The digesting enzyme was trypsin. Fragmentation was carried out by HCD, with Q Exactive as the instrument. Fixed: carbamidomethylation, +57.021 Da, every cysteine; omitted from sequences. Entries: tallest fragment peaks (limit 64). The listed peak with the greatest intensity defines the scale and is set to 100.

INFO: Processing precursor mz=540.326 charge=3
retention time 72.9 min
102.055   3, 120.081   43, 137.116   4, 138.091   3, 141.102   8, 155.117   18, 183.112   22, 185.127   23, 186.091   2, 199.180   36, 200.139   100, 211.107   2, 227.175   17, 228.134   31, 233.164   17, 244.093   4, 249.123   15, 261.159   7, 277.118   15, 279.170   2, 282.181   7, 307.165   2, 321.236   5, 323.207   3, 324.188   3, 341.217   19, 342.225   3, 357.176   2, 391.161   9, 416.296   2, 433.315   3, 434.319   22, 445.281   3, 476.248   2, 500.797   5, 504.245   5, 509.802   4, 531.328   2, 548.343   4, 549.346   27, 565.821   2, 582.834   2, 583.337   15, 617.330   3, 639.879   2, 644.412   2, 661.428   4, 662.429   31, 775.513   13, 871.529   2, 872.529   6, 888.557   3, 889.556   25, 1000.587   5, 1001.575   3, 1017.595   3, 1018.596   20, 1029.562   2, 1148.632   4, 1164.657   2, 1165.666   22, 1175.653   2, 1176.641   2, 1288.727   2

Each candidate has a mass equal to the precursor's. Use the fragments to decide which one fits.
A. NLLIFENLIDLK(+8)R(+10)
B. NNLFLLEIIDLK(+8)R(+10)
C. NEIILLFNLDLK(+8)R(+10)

Option A: NLLIFENLIDLK(+8)R(+10). How many b and y ions match? 15 for A, 6 for B and 8 for C.

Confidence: secure, 99%
Identified fragments: imm. E = 102.055, imm. F = 120.081, y1 = 185.127, LL-CO internal = 199.180, a2 = 200.139, b2-NH3 = 211.107, LL internal = 227.175, b2 = 228.134, IF-CO internal = 233.164, EN internal = 244.093, FE-CO internal = 249.123, IF internal = 261.159, FE internal = 277.118, y2 = 321.236, b3-H2O = 323.207, b3-NH3 = 324.188, b3 = 341.217, ENL internal = 357.176, FEN internal = 391.161, y3 = 434.319, y7 2+ = 445.281, y8-H2O 2+ = 500.797, IFEN internal = 504.245, y8 2+ = 509.802, y4 = 549.346, y9 2+ = 583.337, y10 2+ = 639.879, y5-H2O = 644.412, y5 = 662.429, y6 = 775.513, y7-NH3 = 872.529, y7 = 889.556, y8-H2O = 1000.587, y8-NH3 = 1001.575, y8 = 1018.596, y9-NH3 = 1148.632, y9 = 1165.666